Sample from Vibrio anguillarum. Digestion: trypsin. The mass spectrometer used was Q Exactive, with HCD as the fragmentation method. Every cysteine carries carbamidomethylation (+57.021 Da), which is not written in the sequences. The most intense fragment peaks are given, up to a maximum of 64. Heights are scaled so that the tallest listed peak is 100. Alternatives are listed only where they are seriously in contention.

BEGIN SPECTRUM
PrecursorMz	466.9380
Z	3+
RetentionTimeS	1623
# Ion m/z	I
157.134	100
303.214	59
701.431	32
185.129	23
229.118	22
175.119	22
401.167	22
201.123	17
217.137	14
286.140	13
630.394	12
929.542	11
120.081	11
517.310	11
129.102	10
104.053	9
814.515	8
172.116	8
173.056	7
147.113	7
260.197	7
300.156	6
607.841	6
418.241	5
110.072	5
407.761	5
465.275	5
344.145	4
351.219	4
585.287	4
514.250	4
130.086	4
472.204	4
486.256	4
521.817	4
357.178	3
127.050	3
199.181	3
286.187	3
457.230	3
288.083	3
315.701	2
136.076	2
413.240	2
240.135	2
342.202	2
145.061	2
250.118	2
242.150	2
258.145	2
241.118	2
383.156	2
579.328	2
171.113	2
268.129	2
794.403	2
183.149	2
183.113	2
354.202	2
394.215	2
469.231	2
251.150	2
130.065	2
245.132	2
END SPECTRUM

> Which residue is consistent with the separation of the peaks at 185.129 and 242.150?
Observed difference: 57.021. Matching residue: glycine (G). Residue mass: 57.021.

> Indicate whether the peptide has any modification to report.
No, none to report.

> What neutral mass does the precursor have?
The calculation (m/z − 1.00728) × 3 returns 1397.792 Da.

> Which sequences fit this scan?
ALGDIDIAIVDKR (99%)

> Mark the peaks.
int. GD-CO 145.061
a2+ 157.134
int. LG 171.113
int. GD 173.056
y1+ 175.119
b2+ 185.129
int. DI-CO 201.123
int. DI 229.118
b3+ 242.150
int. LGD 286.140
y2-NH3+ 286.187
int. DIA 300.156
y2+ 303.214
y5++ 315.701
int. IDI 342.202
int. DID 344.145
y6++ 351.219
b4+ 357.178
int. GDID 401.167
y7++ 407.761
int. IDIA 413.240
y3+ 418.241
int. DIDI 457.230
y8++ 465.275
y4+ 517.310
y9++ 521.817
y10++ 579.328
b6+ 585.287
y11++ 607.841
y5+ 630.394
y6+ 701.431
y7+ 814.515
y8+ 929.542

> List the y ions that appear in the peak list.
y1, y2, y3, y4, y5, y6, y7, y8, y9, y10 and y11.